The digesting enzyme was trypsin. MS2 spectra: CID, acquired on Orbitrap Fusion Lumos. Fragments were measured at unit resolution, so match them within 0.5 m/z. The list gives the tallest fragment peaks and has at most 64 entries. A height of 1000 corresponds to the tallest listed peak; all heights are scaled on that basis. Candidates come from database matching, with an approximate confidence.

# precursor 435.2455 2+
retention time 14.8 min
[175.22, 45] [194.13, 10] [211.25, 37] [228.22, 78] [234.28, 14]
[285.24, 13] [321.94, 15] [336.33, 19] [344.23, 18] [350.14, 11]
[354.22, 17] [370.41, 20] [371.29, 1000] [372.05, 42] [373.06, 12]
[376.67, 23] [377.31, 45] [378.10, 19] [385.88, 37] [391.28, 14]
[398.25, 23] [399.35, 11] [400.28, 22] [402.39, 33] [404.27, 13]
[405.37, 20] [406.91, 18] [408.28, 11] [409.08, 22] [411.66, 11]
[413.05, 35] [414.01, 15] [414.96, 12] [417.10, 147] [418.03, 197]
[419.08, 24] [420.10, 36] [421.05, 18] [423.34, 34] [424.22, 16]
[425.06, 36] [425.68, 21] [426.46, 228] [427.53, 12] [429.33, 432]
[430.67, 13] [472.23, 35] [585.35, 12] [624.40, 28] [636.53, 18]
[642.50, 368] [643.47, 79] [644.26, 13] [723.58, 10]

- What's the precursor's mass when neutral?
  The neutral mass is 868.476 Da, from (m/z − 1.00728) × 2.

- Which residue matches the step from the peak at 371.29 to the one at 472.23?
  The match is threonine (T): gap 100.94, residue mass 101.05.

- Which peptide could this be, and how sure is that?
  - VQGLTHSK	0.99

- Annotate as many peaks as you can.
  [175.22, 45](?) [194.13, 10](?) [211.25, 37](b2-NH3+) [228.22, 78](b2+) [234.28, 14](?)
[285.24, 13](?) [321.94, 15](?) [336.33, 19](?) [344.23, 18](?) [350.14, 11](?)
[354.22, 17](?) [370.41, 20](?) [371.29, 1000](y3+) [372.05, 42](?) [373.06, 12](?)
[376.67, 23](?) [377.31, 45](?) [378.10, 19](?) [385.88, 37](y7++) [391.28, 14](?)
[398.25, 23](b4+) [399.35, 11](?) [400.28, 22](?) [402.39, 33](?) [404.27, 13](?)
[405.37, 20](?) [406.91, 18](?) [408.28, 11](?) [409.08, 22](?) [411.66, 11](?)
[413.05, 35](?) [414.01, 15](?) [414.96, 12](?) [417.10, 147](?) [418.03, 197](?)
[419.08, 24](?) [420.10, 36](?) [421.05, 18](?) [423.34, 34](?) [424.22, 16](?)
[425.06, 36](?) [425.68, 21](?) [426.46, 228](precursor-H2O++) [427.53, 12](?) [429.33, 432](?)
[430.67, 13](?) [472.23, 35](y4+) [585.35, 12](?) [624.40, 28](y6-H2O+) [636.53, 18](?)
[642.50, 368](y6+) [643.47, 79](y6+ iso1) [644.26, 13](?) [723.58, 10](?)

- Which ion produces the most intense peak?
  m/z 371.29 is assigned as y3+, that is, the last 3 residues (HSK), charge 1+.